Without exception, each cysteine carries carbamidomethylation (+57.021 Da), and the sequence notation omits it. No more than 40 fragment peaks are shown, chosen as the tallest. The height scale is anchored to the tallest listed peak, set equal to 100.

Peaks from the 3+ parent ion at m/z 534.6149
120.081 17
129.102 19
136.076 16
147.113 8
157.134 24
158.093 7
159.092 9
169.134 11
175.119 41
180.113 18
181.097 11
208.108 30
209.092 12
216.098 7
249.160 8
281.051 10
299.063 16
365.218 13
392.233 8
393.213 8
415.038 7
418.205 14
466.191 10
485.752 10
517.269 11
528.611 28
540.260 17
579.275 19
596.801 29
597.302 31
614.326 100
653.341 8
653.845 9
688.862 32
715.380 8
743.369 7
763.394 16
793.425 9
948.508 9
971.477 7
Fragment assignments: y1-NH3 at 158.093, y1 at 175.119, b2-H2O at 208.108, b2-NH3 at 209.092, internal-SQ at 216.098, b4-H2O at 392.233, b4-NH3 at 393.213, y3 at 418.205, internal-SQLD(na) at 466.191, y4 at 517.269, prec-H2O+++ at 528.611, y9++ at 540.260, y10++ at 596.801, y5-NH3 at 597.302, y5 at 614.326, y11++ at 653.341, y11++ 13C at 653.845, y12++ at 688.862, b9-NH3 at 971.477
Best hit: QPAIISQLDPVNER, carrying a sodium ion in place of a proton (+21.982 Da) at an undetermined site - fairly confident
Precursor neutral mass: 1600.823 Da

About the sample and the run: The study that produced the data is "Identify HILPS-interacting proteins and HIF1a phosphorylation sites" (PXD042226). The sample originates from Homo sapiens. Conditions of this sample: material: in vitro kinase reaction (recombinant GST-HIF1a); treatment: kinase: PLK1 T210D (active). Proteins were digested with trypsin. Note that the data were acquired on Q Exactive with HCD fragmentation.